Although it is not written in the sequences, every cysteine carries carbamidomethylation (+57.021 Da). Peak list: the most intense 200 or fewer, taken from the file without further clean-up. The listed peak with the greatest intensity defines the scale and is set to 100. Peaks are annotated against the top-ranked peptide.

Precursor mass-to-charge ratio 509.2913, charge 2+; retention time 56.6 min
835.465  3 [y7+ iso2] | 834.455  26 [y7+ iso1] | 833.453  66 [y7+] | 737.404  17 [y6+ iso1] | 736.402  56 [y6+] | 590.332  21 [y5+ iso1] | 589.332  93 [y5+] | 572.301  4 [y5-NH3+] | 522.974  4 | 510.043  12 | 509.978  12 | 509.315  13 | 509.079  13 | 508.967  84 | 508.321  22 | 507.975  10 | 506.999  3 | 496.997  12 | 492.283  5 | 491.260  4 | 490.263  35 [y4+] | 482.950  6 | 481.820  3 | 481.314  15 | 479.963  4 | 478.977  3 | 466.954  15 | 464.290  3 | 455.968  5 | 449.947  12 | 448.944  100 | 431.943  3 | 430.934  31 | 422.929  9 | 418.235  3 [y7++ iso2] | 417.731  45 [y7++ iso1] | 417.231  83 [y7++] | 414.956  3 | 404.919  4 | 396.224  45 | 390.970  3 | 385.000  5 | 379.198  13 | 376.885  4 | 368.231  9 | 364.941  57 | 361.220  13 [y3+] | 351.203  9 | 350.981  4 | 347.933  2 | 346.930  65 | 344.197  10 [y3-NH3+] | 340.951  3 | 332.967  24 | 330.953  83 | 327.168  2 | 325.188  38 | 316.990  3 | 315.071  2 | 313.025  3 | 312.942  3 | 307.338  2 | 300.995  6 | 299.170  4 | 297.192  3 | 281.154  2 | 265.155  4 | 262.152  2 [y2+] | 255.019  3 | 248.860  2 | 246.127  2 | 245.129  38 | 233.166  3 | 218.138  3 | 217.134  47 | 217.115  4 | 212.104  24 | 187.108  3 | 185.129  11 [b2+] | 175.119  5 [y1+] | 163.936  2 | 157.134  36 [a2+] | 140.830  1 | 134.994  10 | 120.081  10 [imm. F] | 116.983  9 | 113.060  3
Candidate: ALPFVEVSR [near certain, 99%]
Elemental formula: C47H76N12O13
Precursor mass error: +2.5 ppm
Bond coverage: 7 of 8
Protein match: Indoleamine 2,3-dioxygenase 2 (IDO2, Q6ZQW0)
Organism: Homo sapiens
Observed mass: 1016.568 Da

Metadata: Organism of origin: Homo sapiens. Fragmentation type: HCD.